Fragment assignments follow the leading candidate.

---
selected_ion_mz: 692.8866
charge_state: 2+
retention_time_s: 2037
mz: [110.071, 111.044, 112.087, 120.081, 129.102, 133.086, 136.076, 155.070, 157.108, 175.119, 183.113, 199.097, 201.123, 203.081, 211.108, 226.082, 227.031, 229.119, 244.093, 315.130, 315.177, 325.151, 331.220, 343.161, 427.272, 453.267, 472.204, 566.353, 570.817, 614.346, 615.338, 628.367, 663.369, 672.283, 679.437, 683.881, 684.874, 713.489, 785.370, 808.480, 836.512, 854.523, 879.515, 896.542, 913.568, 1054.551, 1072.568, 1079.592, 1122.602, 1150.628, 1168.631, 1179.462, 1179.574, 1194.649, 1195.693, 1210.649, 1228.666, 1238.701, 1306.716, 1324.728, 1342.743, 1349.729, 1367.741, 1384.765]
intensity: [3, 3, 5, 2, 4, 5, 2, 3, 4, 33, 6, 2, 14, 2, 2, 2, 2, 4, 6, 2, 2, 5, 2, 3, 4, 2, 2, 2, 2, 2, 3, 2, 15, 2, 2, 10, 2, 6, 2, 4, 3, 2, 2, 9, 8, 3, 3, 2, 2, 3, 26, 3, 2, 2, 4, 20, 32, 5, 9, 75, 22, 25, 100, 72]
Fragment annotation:
y1: 175.12
y2: 331.22
y5: 713.49
y7: 913.57
y10^2: 628.37
b2: 229.12
b3: 343.16
b4: 472.20
b6: 672.28
b7: 785.37
b9: 1054.55
b10: 1210.65
y1-H2O: 157.11
y7-NH3: 896.54
y10-NH3: 1238.70
b2-H2O: 211.11
b3-H2O: 325.15
a2: 201.12
parent-H2O^2: 683.88
parent: 1384.77
int(NEA): 315.13
Imm-R-NH3: 112.09
Top hit: EVNEAELLRRR
Assignment confidence: confident, 99%
Runners-up: -
Modifications: none
Calculated monoisotopic mass: 1383.7583 Da
Error: +0.3 ppm
Explained intensity: 35%
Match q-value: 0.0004
Protein's organism: Homo sapiens
Observed mass: 1383.759 Da
Order taken from the database: A5-E6, L8-R9

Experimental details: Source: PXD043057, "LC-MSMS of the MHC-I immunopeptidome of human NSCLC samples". The sample originates from Homo sapiens. Conditions of this sample: material: lung tumor tissue; clinical group: non-small cell lung carcinoma; extract: MHC class I immunoprecipitation (W6/32), eluted peptides. Data were acquired on peptides that had not been treated with a protease. Analysis was carried out on orbitrap.